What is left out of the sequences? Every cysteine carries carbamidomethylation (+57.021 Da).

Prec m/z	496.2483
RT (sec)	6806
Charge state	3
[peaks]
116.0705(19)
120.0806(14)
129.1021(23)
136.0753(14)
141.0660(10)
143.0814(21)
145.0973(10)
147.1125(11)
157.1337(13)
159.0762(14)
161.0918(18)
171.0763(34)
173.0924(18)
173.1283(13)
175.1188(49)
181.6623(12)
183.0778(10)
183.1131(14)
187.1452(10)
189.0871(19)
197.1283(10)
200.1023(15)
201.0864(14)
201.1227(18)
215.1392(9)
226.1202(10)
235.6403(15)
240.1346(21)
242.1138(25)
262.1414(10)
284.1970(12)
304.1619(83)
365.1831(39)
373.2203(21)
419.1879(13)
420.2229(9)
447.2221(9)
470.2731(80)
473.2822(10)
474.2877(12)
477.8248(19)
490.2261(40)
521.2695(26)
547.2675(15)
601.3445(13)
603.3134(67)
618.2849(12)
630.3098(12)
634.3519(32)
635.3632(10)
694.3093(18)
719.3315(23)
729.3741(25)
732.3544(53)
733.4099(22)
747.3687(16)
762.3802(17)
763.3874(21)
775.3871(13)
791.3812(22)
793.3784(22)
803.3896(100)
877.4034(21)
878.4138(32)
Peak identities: 175.1188 -> y1 +R, 373.2203 -> y3 +PT, 470.2731 -> y4 +P, 235.6403 -> y4^2+, 159.0762 -> b2 +AS, 141.0660 -> b2-H2O, 136.0753 -> Imm-Y
Best hit: ASGPQDYANIPPTR
Chance of being right: 90%
PTMs: none | Precursor error: +1.3 ppm | Intensity explained: 14% | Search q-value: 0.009 | Residues whose order the peaks leave open: A1-S2, G3-I10, P12-T13

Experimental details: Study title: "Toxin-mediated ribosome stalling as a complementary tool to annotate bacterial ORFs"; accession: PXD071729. The biological material was derived from Mycobacterium tuberculosis H37Rv. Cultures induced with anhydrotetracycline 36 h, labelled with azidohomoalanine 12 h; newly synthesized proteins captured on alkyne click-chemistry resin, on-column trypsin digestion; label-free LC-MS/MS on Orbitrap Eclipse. Proteins were cut into peptides with trypsin. Instrument: Orbitrap Eclipse.